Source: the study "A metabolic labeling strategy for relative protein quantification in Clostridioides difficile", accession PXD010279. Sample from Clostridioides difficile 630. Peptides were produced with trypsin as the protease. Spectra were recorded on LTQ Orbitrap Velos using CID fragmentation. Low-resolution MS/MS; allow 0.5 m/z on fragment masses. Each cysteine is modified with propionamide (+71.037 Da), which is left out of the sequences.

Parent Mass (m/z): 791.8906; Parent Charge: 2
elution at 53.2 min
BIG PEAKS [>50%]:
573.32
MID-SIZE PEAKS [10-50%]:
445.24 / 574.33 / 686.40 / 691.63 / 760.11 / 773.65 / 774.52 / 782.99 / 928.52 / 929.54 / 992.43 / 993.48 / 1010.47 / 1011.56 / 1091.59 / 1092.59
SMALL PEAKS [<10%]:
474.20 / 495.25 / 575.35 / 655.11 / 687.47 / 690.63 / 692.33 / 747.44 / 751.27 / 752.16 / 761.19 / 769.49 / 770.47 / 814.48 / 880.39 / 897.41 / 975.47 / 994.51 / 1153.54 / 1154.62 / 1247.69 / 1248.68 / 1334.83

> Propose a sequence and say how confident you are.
{"M[+15.9949]TSGVYNQLPMGLR": "confident"}

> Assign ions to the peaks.
* 474.20 = b5-H2O
* 573.32 = y5
* 574.33 = y5 iso1
* 686.40 = y6
* 687.47 = y6 iso1
* 751.27 = b7-H2O
* 769.49 = b7
* 782.99 = p-H2O(2+)
* 814.48 = y7
* 880.39 = b8-NH3
* 897.41 = b8
* 928.52 = y8
* 929.54 = y8 iso1
* 992.43 = b9-H2O
* 1010.47 = b9
* 1011.56 = b9 iso1
* 1091.59 = y9
* 1092.59 = y9 iso1
* 1247.69 = y11
* 1248.68 = y11 iso1
* 1334.83 = y12

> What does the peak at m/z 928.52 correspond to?
At m/z 928.52 the ion is y8, which denotes the last 8 residues (NQLPMGLR), charge 1+.

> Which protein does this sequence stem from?
Proline--tRNA ligase 1 (proS1, Q18CD2), residues 35 to 48.

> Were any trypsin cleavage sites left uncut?
None present.

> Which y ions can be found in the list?
y5, y6, y7, y8, y9, y11 and y12.